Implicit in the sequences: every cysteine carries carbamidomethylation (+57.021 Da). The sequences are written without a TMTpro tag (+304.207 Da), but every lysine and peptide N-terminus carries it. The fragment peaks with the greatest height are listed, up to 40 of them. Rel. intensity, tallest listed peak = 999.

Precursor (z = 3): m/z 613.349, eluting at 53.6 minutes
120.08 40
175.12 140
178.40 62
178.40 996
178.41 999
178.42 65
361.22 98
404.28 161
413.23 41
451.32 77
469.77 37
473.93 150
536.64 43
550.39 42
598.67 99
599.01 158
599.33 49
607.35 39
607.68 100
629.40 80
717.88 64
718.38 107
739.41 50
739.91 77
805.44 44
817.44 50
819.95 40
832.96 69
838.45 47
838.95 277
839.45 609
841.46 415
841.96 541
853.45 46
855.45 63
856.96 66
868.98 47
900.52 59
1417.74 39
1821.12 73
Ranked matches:
#1 VPQVSTPTLVEVSR and a sodium ion in place of a proton (+21.982 Da), position not fixed by the fragments (low, 40%)
Measured neutral mass: 1837.025 Da
Identified fragments: 175.12 y1 | 361.22 y3 | 404.28 b1 | 607.35 precursor-H2O+++ | 607.68 precursor-NH3+++ | 629.40 b3 | 717.88 y13++ | 718.38 y13++ iso1 | 1417.74 y13-NH3

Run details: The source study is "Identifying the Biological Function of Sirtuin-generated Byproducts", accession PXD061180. The sample was obtained from Homo sapiens. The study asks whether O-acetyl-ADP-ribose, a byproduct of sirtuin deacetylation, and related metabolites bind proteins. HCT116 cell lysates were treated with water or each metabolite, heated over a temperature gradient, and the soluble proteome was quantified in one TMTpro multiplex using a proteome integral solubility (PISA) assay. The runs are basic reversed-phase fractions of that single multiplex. Experimental condition: strain: HCT116; material: cell lysate; extract: soluble fraction after 48-58 °C heat gradient; multiplexed treatments: water control, O-acetyl-ADP-ribose, ADP-ribose, nicotinamide, NAD, AMP (1 mM each). For digestion, trypsin was used. Peptides were fragmented with HCD and the spectra were recorded on Orbitrap Fusion Lumos.